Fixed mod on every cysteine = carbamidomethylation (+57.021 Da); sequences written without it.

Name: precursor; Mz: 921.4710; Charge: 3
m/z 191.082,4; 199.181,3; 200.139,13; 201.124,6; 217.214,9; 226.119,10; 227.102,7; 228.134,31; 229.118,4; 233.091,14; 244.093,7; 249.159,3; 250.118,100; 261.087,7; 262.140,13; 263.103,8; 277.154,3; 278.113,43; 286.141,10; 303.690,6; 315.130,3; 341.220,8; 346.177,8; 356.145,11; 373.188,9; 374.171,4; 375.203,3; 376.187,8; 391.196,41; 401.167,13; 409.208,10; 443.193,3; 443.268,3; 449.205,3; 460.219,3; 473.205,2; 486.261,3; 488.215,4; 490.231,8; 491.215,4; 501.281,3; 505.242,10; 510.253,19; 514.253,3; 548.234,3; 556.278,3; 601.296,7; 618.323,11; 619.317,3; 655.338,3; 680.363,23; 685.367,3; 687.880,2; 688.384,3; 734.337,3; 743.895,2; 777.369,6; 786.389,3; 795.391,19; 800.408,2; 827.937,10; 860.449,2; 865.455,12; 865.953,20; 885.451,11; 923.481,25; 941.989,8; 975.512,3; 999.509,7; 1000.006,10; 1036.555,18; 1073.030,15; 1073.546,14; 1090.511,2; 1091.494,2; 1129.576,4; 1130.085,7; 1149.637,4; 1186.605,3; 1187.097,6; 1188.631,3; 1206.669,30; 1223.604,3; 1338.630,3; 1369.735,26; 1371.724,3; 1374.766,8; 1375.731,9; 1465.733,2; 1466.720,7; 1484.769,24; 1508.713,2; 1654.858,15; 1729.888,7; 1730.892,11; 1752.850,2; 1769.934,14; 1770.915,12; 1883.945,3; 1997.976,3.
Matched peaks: 262.140 y2 +DK, 409.208 y3 +F, 510.253 y4 +T, 680.363 y6 +GI, 795.391 y7 +D, 923.481 y8 +K, 1036.555 y9 +I, 1149.637 y10 +L, 1206.669 y11 +G, 1369.735 y12 +Y, 685.367 y12(2+), 1484.769 y13 +D, 1654.858 y15 +GL, 827.937 y15(2+), 885.451 y16(2+) +D, 941.989 y17(2+) +I, 1997.976 y18 +D, 999.509 y18(2+), 1073.030 y19(2+) +F, 1129.576 y20(2+) +L, 1186.605 y21(2+) +N, 278.113 b2 +NY, 391.196 b3 +L, 505.242 b4 +N, 618.323 b5 +L, 777.369 y7-18, 1752.850 y16-17, 261.087 b2-17, 373.188 b3-18, 374.171 b3-17, 488.215 b4-17, 601.296 b5-17, 1090.511 b9-18, 1091.494 b9-17, 250.118 a2, 200.139 LN-28 internal, 201.124 DI-28 internal, 228.134 LN internal, 229.118 DI internal, 249.159 YL-28 internal, 263.103 FD internal, 277.154 YL internal, 286.141 IDG internal, 341.220 LNL internal, 375.203 NLF internal, 376.187 LFD internal, 401.167 DIDG internal, 449.205 GLDY internal, 490.231 NLFD internal, 491.215 FDID internal, 1000.006 y18(2+) M+1, 1130.085 y20(2+) M+1, 1187.097 y21(2+) M+1
Possible sequences:
#1 NYLNLFDIDGLDYGLIKDGITFDK (0.99)
Modified residues: none
Monoisotopic mass: 2761.3851 Da
Precursor error: +2.2 ppm
Share of listed intensity explained: 72%
Species: Streptococcus mutans
Precursor neutral mass: 2761.391 Da
Order not fixed by the main ion series: N1-Y2, G10-L11, G19-I20, D23-K24

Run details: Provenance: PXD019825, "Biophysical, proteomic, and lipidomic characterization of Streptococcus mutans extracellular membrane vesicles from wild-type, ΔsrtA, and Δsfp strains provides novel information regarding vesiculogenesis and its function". The sample was sourced from Streptococcus mutans serotype C. Bligh and Dyer protein extraction, trypsin/Lys-C digestion, nanoLC on C18 with a 260 min gradient, Q Exactive HF Orbitrap, label-free, data-dependent acquisition. The proteins were cleaved with trypsin. Measured on Q Exactive HF.